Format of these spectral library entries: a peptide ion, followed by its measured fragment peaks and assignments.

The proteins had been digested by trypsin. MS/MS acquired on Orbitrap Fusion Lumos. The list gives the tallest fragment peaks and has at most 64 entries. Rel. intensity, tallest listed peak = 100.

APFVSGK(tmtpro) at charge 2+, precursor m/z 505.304
120.08 13 F immonium
141.10 20 a2
167.06 8
169.10 59 b2
219.11 4
219.15 14 internal-FV-CO
226.81 9
226.83 11
230.11 1
233.18 4
247.14 4 internal-FV
256.13 3
288.17 2 a3
299.06 10
301.06 12
305.21 5 tag ion
316.16 50 b3
344.98 4
346.97 6
361.03 3
376.25 3
377.25 7
387.24 9 a4
400.98 9
406.26 5
415.23 3 b4
417.03 5
418.30 6
418.99 18
434.26 12
451.32 13 y1
468.28 3
477.32 3
508.34 30 y2
523.29 2
564.40 2
567.35 1
577.36 3 y3-H2O
594.37 2
595.37 100 y3
601.34 2
605.35 2
616.40 1
654.33 2
681.37 4
682.37 10
694.44 29 y4
745.43 2
748.41 2
838.46 4
841.51 13 y5
912.55 7
Conf.: 95%

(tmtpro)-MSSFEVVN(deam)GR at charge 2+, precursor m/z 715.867
175.12 11 y1
215.11 3 y2-NH3
226.82 33
226.83 6
230.17 3
232.14 100 y2
233.18 4
301.16 3
305.21 4 tag ion
312.13 2
329.16 4 y3-H2O
330.14 5 y3-NH3
347.17 35 y3
408.26 3 a1
433.27 2
436.25 10 b1
446.23 4 y4
451.18 2 internal-SSFE
451.32 4
509.81 2
511.33 8
511.83 17
523.29 4 b2
545.30 5 y5
560.86 6
596.90 2
606.33 2
610.32 5 b3
610.39 3
610.89 4
651.91 9
652.42 14
674.35 2 y6
676.36 3
707.36 5 prec-NH3 2+
729.39 2 a4
745.27 2
757.38 5 b4
798.91 2
838.44 2
861.51 5
886.43 16 b5
887.43 20
958.51 2
960.59 3
985.50 10 b6
986.50 13
995.48 3 y9
996.48 5
1059.65 2
1084.56 3 b7
1085.57 8
1103.58 2
1141.69 3
1142.69 10
1143.68 3
1181.53 2
1199.58 9
1200.59 19
1253.56 11
1269.59 7
1270.59 66
1275.61 13
1276.61 15
Conf.: 99%

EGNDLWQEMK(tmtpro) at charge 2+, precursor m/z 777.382
159.09 16 W immonium
201.12 7
226.82 35
226.83 10
230.08 8 internal-ND
233.18 9
283.10 48 b3-H2O
287.10 13 internal-GND
298.12 8
305.21 11 tag ion
315.15 10 internal-WQ
352.12 17
355.16 14
370.13 11
381.10 19
383.15 10
388.29 9
398.13 99 b4-H2O
399.11 6 b4-NH3
416.14 36 b4
427.71 10
444.19 8 internal-WQE
448.18 11
450.32 19
451.32 77 y1
466.19 17
468.28 10
483.22 11
484.20 27
501.23 22 a5
504.76 7 y5-NH3 2+
511.22 13 b5-H2O
529.22 13 b5
533.75 9
542.76 10
557.20 9
567.34 20
581.36 22
582.36 76 y2
693.39 18 y3-H2O
697.29 19 b6-H2O
710.40 25
711.40 100 y3
715.30 10 b6
749.48 7
782.38 6
783.38 23
821.44 28
822.43 44 y4-NH3
825.36 5 b7-H2O
838.46 25
839.46 77 y4
854.42 16
983.46 17
990.50 9
1008.51 6 y5-NH3
1024.54 19
1025.54 62 y5
1065.50 5
1066.50 16
1084.58 7
1138.63 8 y6
1391.79 7
1392.79 9
Conf.: 99%

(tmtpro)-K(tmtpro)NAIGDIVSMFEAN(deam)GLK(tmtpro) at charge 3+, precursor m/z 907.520
161.51 7
186.36 9
201.90 6
207.72 6
213.40 6
214.54 6
226.82 100
230.17 6
248.02 6
404.48 7
448.30 7
451.32 19 y1
477.08 6
518.34 17 b4 2+
603.87 7
604.37 50 b6 2+
621.43 23 y3
646.91 7
660.91 24 b7 2+
710.44 20 b8 2+
736.45 19 y4
744.95 18 b9-H2O 2+
753.96 28 b9 2+
807.49 12 y5
810.48 16 b10-H2O 2+
845.80 7
1083.60 18 y7
1280.70 9
1283.22 8
1301.67 11 y9
1556.43 8
1853.67 6
2069.46 8
2101.96 8
Conf.: 99%